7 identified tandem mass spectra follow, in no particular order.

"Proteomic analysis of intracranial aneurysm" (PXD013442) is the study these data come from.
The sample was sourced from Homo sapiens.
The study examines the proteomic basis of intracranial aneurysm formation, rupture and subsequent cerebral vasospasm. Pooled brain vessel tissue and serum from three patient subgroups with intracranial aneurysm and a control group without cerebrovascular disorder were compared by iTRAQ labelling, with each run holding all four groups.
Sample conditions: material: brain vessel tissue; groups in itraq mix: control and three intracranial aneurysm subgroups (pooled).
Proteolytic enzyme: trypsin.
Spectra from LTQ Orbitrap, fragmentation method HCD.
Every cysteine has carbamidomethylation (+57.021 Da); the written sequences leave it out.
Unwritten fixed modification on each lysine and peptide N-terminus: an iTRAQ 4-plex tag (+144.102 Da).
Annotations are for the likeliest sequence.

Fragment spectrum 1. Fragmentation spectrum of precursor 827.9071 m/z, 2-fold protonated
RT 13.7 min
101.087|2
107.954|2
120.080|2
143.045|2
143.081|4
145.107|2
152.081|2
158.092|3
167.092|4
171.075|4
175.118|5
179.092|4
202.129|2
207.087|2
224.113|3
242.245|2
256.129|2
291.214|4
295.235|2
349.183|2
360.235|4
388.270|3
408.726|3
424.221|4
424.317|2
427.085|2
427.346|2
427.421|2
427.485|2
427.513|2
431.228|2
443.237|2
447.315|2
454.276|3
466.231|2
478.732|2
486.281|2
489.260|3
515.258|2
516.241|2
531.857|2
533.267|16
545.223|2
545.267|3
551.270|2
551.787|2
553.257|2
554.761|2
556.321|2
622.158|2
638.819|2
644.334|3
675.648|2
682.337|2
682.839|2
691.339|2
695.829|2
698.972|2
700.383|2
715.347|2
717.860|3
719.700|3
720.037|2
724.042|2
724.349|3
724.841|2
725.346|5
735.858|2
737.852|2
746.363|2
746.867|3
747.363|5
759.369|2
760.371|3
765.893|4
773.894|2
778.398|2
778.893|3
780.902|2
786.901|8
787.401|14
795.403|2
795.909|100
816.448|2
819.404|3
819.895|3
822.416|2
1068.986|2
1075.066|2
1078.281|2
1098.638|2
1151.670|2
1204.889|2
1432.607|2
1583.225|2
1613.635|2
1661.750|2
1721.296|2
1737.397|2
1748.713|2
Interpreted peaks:
175.12,y1 +R
349.18,y3 +SS
533.27,y5 +PS
424.22,y8(2+) +ASR
551.79,y11(2+) +PGT
682.34,y14(2+) +FGG
553.26,b4
158.09,y1-17
515.26,y5-18
516.24,y5-17
759.37,y7-17
466.23,y9-17(2+)
489.26,b4-64
795.91,parent-64(2+)
819.40,parent-17(2+)
120.08,imm(F)
682.84,y14(2+) 13C
Candidate: M(+15.99)FGGPGTASRPSSSR
P(correct): 90%
Alternatives: n/a
Backbone bonds with an ion: 6 of 14; Taxon: Homo sapiens; Measured neutral mass: 1653.800 Da

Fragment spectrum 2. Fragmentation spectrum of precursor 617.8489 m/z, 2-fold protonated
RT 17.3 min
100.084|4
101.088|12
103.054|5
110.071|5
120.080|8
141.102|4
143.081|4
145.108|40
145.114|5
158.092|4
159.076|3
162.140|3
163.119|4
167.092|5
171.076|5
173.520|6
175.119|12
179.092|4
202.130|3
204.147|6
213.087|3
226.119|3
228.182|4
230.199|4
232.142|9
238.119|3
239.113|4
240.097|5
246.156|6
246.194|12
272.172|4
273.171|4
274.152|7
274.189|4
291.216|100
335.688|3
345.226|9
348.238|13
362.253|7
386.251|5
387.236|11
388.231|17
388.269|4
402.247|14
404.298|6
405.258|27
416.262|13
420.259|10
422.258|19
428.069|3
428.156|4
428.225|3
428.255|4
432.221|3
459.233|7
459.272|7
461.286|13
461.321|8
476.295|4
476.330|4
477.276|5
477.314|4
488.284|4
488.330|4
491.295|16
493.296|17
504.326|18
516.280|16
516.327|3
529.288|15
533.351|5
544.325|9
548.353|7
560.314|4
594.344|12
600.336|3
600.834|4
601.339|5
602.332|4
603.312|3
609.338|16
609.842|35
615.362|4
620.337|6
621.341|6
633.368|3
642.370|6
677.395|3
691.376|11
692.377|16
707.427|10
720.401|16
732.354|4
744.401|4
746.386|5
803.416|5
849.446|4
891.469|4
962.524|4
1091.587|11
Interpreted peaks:
291.22,y1 +K
420.26,y2 +E
491.30,y3 +A
620.34,y4 +E
691.38,y5 +A
232.14,b1 +S
345.23,b2 +L
416.26,b3 +A
544.33,b4 +Q
615.36,b5 +A
744.40,b6 +E
274.19,y1-17
402.25,y2-18
602.33,y4-18
603.31,y4-17
204.15,a1
388.27,a3
516.33,a4
609.34,parent-17(2+)
145.11,whole tag
Candidate: SLAQAEAEK
P(correct): 99%
Alternatives: n/a
Backbone bonds with an ion: 8 of 8; Taxon: Homo sapiens; Measured neutral mass: 1233.683 Da

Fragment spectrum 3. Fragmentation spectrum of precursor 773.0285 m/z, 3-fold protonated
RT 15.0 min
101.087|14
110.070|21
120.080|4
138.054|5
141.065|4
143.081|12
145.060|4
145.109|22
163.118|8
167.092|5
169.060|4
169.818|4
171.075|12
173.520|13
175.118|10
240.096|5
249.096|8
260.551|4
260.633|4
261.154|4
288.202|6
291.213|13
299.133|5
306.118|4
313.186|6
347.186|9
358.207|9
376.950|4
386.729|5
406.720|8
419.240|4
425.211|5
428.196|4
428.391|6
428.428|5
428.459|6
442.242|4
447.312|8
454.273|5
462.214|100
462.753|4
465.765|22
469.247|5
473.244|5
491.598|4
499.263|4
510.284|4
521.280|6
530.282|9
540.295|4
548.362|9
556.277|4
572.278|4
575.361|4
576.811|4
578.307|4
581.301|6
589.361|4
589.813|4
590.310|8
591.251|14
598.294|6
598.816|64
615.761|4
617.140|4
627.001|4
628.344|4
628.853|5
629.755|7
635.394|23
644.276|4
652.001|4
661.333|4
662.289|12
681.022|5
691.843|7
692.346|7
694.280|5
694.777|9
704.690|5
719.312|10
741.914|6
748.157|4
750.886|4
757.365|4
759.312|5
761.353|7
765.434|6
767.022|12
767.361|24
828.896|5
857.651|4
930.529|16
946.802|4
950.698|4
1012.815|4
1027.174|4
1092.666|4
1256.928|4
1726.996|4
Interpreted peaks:
175.12,y1 +R
447.31,y2 +K
548.36,y3 +T
635.39,y4 +S
386.73,y5(2+) +H
930.53,y7 +GT
465.77,y7(2+)
530.28,y8(2+) +E
598.82,y9(2+) +H
691.84,y11(2+) +AD
347.19,b2 +MA
462.21,b3 +D
591.25,b4 +E
662.29,b5 +A
719.31,b6 +G
629.76,b11(2+)
694.28,b12(2+) +E
521.28,y8-18(2+)
589.81,y9-18(2+)
590.31,y9-17(2+)
644.28,b5-18
767.02,parent-18(3+)
767.36,parent-17(3+)
145.06,internal GS
110.07,imm(H)
145.11,whole tag
692.35,y11(2+) 13C
Candidate: MADEAGSEADHEGTHSTKR
P(correct): 99%
Alternatives: n/a
Backbone bonds with an ion: 14 of 18; Taxon: Homo sapiens; Measured neutral mass: 2316.064 Da

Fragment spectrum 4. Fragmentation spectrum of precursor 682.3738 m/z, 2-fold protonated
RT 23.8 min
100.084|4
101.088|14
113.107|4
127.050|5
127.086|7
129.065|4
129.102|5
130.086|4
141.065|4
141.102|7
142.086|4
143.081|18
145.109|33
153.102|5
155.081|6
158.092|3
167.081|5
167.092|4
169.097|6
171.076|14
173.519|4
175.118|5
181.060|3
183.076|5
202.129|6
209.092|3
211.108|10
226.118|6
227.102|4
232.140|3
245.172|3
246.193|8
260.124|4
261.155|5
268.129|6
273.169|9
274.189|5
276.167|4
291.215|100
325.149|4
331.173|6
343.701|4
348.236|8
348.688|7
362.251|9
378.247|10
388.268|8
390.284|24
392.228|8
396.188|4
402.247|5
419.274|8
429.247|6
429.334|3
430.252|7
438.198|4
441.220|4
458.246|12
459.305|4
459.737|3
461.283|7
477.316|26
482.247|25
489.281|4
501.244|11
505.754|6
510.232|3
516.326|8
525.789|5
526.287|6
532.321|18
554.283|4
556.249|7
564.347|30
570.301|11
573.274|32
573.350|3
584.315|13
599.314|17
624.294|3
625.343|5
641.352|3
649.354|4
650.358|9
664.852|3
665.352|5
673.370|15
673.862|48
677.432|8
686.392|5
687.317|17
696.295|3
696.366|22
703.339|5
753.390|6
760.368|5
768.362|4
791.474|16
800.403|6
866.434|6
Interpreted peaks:
291.22,y1 +K
390.28,y2 +V
477.32,y3 +S
564.35,y4 +S
677.43,y5 +L
791.47,y6 +N
273.17,b1 +Q
458.25,b3 +GQ
573.27,b4 +D
687.32,b5 +N
800.40,b6 +L
274.19,y1-17
459.31,y3-18
441.22,b3-17
556.25,b4-17
245.17,a1
430.25,a3
673.37,parent-18(2+)
673.86,parent-17(2+)
145.11,whole tag
Candidate: QGQDNLSSVK
P(correct): 99%
Alternatives: n/a
Backbone bonds with an ion: 8 of 9; Taxon: Homo sapiens; Measured neutral mass: 1362.733 Da

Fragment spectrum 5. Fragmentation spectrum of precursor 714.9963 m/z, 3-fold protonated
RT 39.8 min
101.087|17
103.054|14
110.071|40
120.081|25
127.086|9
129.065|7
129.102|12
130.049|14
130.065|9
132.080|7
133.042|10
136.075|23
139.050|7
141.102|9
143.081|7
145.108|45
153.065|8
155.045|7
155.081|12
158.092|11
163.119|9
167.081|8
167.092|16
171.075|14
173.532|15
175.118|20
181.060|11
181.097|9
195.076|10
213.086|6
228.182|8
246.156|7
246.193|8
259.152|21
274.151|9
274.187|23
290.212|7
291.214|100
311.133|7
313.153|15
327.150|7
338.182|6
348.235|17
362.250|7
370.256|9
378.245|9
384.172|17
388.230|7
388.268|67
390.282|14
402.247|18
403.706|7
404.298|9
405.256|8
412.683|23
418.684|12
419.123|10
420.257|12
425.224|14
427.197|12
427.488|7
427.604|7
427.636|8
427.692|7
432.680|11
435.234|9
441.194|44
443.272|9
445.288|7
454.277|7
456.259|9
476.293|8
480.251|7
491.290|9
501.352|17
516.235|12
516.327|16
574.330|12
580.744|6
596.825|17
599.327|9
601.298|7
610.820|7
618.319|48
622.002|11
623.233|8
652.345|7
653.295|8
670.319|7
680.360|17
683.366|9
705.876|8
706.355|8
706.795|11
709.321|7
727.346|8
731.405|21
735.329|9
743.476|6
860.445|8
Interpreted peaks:
175.12,y1 +R
274.19,y2 +V
618.32,y5 +SQE
731.41,y6 +I
860.45,y7 +E
259.15,b1 +N
516.24,b3 +PC
653.30,b4 +H
327.15,b4(2+)
384.17,b5(2+) +N
412.68,b6(2+) +G
441.19,b7(2+) +G
706.80,b11(2+)
158.09,y1-17
601.30,y5-17
432.68,b7-17(2+)
709.32,parent-17(3+)
419.12,internal CEE
623.23,internal PCHNGG
110.07,imm(H)
133.04,imm(C(cam))
145.11,whole tag
Candidate: NPCHNGGLCEEISQEVR
P(correct): 99%
Alternatives: n/a
Backbone bonds with an ion: 11 of 16; Taxon: Homo sapiens; Measured neutral mass: 2141.967 Da

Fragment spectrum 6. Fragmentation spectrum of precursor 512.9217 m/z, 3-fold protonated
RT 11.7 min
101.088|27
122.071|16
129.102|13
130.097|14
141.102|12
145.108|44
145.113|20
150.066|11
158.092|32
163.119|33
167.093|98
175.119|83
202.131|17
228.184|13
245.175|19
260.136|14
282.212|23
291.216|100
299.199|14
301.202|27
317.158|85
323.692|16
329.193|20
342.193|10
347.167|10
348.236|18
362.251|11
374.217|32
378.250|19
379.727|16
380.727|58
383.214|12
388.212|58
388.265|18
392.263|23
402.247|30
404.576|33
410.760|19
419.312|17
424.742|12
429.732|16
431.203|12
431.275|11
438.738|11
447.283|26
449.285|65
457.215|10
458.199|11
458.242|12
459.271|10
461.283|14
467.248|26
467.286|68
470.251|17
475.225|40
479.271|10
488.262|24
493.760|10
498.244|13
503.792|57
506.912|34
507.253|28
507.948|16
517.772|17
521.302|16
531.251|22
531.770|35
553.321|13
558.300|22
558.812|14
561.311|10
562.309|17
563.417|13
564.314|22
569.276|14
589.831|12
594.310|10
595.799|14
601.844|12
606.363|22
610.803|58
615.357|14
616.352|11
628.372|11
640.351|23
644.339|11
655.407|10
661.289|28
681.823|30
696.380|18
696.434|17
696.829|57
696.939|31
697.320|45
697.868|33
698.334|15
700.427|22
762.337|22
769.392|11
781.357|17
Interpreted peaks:
175.12,y1 +R
347.17,y3 +GD
475.23,y4 +Q
661.29,y6 +GE
762.34,y7 +T
610.80,y10(2+) +KGE
202.13,b1 +G
317.16,b2 +D
323.69,b4(2+) +KG
388.21,b5(2+) +E
438.74,b6(2+) +T
467.25,b7(2+) +G
531.77,b8(2+) +E
595.80,b9(2+) +Q
681.82,b11(2+) +GD
158.09,y1-17
457.22,y4-18
458.20,y4-17
628.37,b4-18
429.73,b6-18(2+)
458.24,b7-18(2+)
506.91,parent-18(3+)
459.27,internal KGE
145.11,whole tag
Candidate: GDKGETGEQGDR
P(correct): 99%
Alternatives: n/a
Backbone bonds with an ion: 9 of 11; Taxon: Homo sapiens; Measured neutral mass: 1535.743 Da

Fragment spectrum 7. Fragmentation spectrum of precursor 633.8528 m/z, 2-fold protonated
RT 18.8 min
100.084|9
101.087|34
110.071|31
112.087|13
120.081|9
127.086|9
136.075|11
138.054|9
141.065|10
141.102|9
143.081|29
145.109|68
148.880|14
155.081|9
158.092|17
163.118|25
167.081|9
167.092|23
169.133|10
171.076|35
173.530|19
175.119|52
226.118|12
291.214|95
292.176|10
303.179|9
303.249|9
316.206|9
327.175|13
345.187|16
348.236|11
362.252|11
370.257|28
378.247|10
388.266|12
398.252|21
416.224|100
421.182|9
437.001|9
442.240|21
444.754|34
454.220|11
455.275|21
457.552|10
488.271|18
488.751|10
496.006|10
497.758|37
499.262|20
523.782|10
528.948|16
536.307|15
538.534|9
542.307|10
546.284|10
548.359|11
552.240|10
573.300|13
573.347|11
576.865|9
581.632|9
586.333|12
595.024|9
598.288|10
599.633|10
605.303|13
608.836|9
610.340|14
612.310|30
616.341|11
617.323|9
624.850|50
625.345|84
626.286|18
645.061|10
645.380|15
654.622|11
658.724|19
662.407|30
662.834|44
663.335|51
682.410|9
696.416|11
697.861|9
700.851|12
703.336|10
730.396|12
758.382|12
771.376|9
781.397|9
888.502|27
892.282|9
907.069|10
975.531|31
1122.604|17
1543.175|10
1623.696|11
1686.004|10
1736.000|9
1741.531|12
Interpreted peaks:
291.21,y1 +K
548.36,y3 +TR
662.41,y4 +N
888.50,y6 +PE
444.75,y6(2+)
975.53,y7 +S
488.27,y7(2+)
292.18,b1 +F
605.30,b4 +SPE
488.75,b7(2+) +NTR
645.38,y4-17
624.85,parent-18(2+)
625.35,parent-17(2+)
112.09,imm(R-17)
120.08,imm(F)
145.11,whole tag
Candidate: FSPENTRK
P(correct): 90%
Alternatives: n/a
Backbone bonds with an ion: 5 of 7; Measured neutral mass: 1265.691 Da